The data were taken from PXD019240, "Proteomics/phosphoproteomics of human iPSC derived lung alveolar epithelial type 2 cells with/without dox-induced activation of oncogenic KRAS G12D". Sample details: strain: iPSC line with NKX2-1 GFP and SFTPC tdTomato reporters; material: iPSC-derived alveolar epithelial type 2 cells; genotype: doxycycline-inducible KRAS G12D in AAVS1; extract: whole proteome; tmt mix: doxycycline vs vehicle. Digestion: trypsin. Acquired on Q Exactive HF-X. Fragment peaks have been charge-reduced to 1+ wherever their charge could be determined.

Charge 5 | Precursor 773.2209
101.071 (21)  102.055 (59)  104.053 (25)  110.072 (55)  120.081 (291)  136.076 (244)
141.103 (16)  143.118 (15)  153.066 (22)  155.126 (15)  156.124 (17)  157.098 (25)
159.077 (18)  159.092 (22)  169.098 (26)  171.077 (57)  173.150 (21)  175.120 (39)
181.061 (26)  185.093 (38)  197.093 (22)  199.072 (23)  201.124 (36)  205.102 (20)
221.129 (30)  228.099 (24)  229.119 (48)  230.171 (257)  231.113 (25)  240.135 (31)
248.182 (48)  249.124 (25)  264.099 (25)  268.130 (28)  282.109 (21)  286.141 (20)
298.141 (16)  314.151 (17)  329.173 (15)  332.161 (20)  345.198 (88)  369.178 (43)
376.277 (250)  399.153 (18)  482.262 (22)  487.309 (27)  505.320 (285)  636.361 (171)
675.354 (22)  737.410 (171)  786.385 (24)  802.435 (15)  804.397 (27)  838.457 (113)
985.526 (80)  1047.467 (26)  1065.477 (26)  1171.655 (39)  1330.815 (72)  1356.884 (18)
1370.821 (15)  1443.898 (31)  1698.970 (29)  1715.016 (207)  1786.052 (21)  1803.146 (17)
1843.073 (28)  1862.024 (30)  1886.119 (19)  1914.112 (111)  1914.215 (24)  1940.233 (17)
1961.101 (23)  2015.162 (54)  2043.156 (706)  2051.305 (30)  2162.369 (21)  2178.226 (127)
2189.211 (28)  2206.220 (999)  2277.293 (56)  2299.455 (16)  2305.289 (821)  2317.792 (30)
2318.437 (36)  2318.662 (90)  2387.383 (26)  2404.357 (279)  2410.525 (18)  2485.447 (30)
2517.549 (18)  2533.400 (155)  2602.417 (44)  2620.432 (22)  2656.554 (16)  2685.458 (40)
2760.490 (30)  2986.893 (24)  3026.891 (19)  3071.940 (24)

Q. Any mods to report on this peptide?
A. Yes, the peptide bears a TMT 6/10/11-plex tag on the N-terminus, a TMT 6/10/11-plex tag on K4, a TMT 6/10/11-plex tag on K6 and a TMT 6/10/11-plex tag on K27.

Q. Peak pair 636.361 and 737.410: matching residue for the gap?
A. Delta = 101.049; match: threonine (T) (residue mass 101.048).

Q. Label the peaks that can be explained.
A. b14 2206.220; b15 2305.289; b13 2043.156; imm F 120.081; y2 505.320; b16 2404.357; intact tag 230.171; y1 376.277; imm Y 136.076; b9 1715.016; y3 636.361; y4 737.410; b17 2533.400; a14 2178.226; y5 838.457; b12 1914.112; b1 345.198; y6 985.526; imm E 102.055; a15 2277.293; a13 2015.162; VE internal 229.119; b18-H2O 2602.417; PS internal 185.093; VE-CO internal 201.124; b20-H2O 2760.490; FT-CO internal 221.129; b11 1843.073; y2-H2O 487.309; FT internal 249.124; FT-H2O internal 231.113; GV internal 157.098; imm M 104.053; imm W 159.092; b18 2620.432; b10 1786.052; a12 1886.119; b6 1356.884; TG internal 159.077

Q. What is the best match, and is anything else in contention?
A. [TMT6plex]-DPSK[TMT6plex]IK[TMT6plex]WGDAGAEYVVESTGVFTTMEK[TMT6plex] (99%)